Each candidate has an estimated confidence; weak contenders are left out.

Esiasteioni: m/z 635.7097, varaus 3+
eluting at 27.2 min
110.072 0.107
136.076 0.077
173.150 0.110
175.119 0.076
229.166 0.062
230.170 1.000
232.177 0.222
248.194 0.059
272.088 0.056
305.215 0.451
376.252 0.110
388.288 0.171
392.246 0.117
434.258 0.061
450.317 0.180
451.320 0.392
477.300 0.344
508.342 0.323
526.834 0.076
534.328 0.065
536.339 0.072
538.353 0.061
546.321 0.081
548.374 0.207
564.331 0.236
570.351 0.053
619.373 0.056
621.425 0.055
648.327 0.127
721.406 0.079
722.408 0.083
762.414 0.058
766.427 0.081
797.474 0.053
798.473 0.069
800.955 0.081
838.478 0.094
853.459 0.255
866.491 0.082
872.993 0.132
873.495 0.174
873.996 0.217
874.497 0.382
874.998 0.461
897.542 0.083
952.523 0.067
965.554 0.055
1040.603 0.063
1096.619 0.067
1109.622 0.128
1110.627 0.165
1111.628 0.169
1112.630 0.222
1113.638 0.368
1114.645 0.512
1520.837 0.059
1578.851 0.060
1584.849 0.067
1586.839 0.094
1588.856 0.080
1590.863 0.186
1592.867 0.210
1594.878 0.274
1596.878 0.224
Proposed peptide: [+304.2071]-SK[+304.2071]EVSEEGK[+304.2071] [99%]
Modifications: a TMTpro tag on the N-terminus, a TMTpro tag on K2 and a TMTpro tag on K9; Formula: C64[13C]21H144N14[15N]6O27; Mass error: +1.9 ppm; Intensity explained: 21%; Bonds covered: 6 of 8; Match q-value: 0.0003; Protein: Aquaporin PIP2-7 (PIP2-7, P93004); Residues: 2-10; Protein's organism: Arabidopsis thaliana
Fragment ions: whole tag (305.22), b1 (392.25), y1 (451.32), b3²⁺ (477.30), y2 (508.34), b4²⁺ (526.83), b5²⁺ (570.35), y3-H2O (619.37), y4 (766.43), y5 (853.46), y6 (952.52)

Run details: Material from Arabidopsis thaliana was analysed. Sample conditions: material: seedlings; medium: MS solid medium. The digesting enzyme was trypsin. Measured on Q Exactive HF (HCD).